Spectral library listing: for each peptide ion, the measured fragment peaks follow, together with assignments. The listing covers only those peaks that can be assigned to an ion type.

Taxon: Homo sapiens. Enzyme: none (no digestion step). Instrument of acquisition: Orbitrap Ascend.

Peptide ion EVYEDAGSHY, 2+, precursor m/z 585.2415
136.076 100 Imm-Y
182.081 59 y1
201.124 36 a2
229.119 15 b2
319.141 9 y2
534.231 9 y5
649.258 31 y6
760.290 17 y7-H2O
778.302 22 y7
941.364 51 y8
Posterior probability: 99%

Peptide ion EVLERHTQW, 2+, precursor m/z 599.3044
110.071 16 Imm-H
159.092 25 Imm-W
201.124 70 a2
205.098 22 y1
229.118 15 b2
315.145 20 y2-H2O
316.129 19 y2-NH3
333.156 6 y2
485.250 22 y7 2+
497.259 47 b8 2+
534.781 9 y8 2+
571.261 7 y4
609.336 6 b5-H2O
627.346 25 b5
727.364 30 y5
746.394 14 b6-H2O
764.404 40 b6
847.441 40 b7-H2O
856.409 36 y6
865.452 43 b7
951.472 16 y7-H2O
952.459 11 y7-NH3
969.493 100 y7
975.501 82 b8-H2O
993.506 8 b8
Posterior probability: 99%

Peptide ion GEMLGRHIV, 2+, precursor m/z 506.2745
159.077 12 a2
231.171 6 y2
318.113 4 b3
497.274 5 parent-H2O 2+
581.352 44 y5
644.321 13 b6
694.438 46 y6
781.379 85 b7
825.478 54 y7
866.468 34 a8
894.463 27 b8
1011.549 100 parent
Posterior probability: 99%